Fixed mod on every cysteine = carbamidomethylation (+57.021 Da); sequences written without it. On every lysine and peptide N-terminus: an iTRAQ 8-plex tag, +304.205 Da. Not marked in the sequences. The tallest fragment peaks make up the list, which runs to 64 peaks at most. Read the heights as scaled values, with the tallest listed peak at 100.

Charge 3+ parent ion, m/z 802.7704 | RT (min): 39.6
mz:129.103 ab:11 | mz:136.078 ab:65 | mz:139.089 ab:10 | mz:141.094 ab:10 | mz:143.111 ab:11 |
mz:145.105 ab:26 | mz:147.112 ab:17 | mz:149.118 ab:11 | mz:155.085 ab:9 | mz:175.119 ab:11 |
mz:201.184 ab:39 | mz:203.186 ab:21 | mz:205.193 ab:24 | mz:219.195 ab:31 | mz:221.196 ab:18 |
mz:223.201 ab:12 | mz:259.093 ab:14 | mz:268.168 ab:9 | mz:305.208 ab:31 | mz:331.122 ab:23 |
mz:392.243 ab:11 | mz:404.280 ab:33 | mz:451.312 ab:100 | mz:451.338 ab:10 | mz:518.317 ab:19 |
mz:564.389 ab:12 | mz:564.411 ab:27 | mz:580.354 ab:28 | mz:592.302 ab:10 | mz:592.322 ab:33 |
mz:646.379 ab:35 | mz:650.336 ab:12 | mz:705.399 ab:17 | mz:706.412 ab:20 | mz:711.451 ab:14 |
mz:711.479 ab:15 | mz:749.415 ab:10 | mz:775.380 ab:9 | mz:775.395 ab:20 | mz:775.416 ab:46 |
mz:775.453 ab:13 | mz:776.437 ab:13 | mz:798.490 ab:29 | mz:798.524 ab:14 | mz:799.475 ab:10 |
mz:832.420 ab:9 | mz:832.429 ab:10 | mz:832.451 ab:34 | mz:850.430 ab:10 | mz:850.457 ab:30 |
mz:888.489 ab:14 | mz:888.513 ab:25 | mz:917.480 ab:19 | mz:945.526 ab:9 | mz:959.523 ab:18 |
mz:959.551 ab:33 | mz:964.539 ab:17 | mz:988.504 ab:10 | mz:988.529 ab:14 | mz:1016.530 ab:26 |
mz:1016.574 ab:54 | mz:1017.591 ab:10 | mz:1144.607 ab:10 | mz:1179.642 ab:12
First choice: VNQELAGYTGGDVSFIK, 99%
Modified residues: only the fixed ones
Calculated monoisotopic mass: 2405.3052 Da
Mass error: -6.6 ppm
Precursor neutral mass: 2405.289 Da
Order not shown by the fragments: T9-V13
Identified fragments: y1 = 451.312, y2 = 564.411, y3 = 711.479, y4 = 798.490, b1 = 404.280, b2 = 518.317, b3 = 646.379, b4 = 775.416, b5 = 888.513, b6 = 959.551, b7 = 1016.574, b8 = 1179.642, internal TGGD = 331.122, immonium Y = 136.078

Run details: organism=Felis catus. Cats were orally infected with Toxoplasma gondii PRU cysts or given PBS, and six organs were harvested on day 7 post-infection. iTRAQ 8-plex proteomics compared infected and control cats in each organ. Recorded for this sample: time: 7 days post-infection. enzyme=trypsin. Recorded on TripleTOF 5600.